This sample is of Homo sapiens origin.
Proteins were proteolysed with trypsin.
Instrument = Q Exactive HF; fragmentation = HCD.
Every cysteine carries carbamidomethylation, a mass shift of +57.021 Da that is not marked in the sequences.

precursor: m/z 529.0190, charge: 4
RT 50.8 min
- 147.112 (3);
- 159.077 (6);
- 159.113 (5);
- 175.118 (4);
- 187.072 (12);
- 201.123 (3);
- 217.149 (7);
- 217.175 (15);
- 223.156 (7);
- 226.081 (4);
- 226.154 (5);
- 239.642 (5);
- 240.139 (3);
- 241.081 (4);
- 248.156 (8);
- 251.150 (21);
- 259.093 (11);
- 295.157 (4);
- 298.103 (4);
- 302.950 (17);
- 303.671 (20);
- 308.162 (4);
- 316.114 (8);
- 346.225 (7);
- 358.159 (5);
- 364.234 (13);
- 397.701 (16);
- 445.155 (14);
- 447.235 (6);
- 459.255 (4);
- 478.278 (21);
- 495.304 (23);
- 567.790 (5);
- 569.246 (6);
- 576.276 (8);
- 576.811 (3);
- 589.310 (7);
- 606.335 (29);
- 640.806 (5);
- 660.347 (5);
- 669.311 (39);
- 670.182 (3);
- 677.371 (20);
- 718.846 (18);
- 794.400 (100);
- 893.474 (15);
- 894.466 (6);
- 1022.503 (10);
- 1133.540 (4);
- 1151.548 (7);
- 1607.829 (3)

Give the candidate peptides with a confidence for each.
HLLNQAVGEEEVPKCSFR, 0.99

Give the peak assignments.
y1: 175.118
y4: 569.246
y6: 794.400
y6²⁺: 397.701
y7: 893.474
y7²⁺: 447.235
y8: 1022.503
y9: 1151.548
y9²⁺: 576.276
y10²⁺: 640.806
y11²⁺: 669.311
y12²⁺: 718.846
b2: 251.150
b3: 364.234
b4: 478.278
b4²⁺: 239.642
b5: 606.335
b5²⁺: 303.671
b6: 677.371
y9-H2O: 1133.540
b3-H2O: 346.225
b5-NH3: 589.310
b5-NH3²⁺: 295.157
b6-NH3: 660.347
a2: 223.156
int. GE-CO: 159.077
int. GE: 187.072
int. PK: 226.154
int. EE-H2O: 241.081
int. EE: 259.093
int. GEE-H2O: 298.103
int. GEE: 316.114
int. EEV: 358.159
int. GEEE: 445.155